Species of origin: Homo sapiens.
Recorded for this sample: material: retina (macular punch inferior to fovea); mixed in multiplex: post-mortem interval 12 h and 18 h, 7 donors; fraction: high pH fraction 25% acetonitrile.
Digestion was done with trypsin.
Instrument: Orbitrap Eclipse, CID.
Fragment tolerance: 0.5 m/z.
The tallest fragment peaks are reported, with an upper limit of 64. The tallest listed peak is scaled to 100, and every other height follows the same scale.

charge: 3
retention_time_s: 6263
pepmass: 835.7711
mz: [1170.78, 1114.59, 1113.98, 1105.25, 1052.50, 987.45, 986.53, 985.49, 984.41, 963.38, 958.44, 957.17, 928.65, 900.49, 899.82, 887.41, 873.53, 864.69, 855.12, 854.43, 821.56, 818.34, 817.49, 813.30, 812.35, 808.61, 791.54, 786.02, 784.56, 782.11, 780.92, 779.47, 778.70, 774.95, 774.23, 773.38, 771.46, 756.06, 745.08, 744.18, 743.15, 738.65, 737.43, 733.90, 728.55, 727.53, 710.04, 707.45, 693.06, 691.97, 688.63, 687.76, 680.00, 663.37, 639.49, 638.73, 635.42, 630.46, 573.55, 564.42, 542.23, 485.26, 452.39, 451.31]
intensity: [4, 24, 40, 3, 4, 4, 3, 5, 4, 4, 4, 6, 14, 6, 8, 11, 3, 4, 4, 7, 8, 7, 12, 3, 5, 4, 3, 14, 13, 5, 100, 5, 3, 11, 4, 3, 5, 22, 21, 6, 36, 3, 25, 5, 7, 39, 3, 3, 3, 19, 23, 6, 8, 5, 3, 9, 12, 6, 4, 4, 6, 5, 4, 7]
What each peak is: [(707.45, "y7+"), (1052.50, "y11+"), (564.42, "b3+ +(+304.21)-DGS"), (663.37, "b4+ +V"), (873.53, "b6+ +PL"), (691.97, "b11++"), (727.53, "b12++ +A"), (756.06, "b13++ +G"), (784.56, "b14++ +G"), (899.82, "b16++ +C(+57.02)A"), (928.65, "b17++ +G"), (1113.98, "b21++"), (635.42, "a4+ or b10++")]
Rank 1: (+304.21)-DGSVPLPAEVLAGGC(+57.02)AGGSQVIF
Chance of being right: 0.90
Chemical formula: C104[13C]7H178N26[15N]2O35S; Precursor error: +0.4 ppm; Share of listed intensity explained: 28%; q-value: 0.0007; Organism: Homo sapiens; Residues the ladder does not order: D1-S3, P5-L6, P7-L11, C15-A16, G18-V21, I22-F23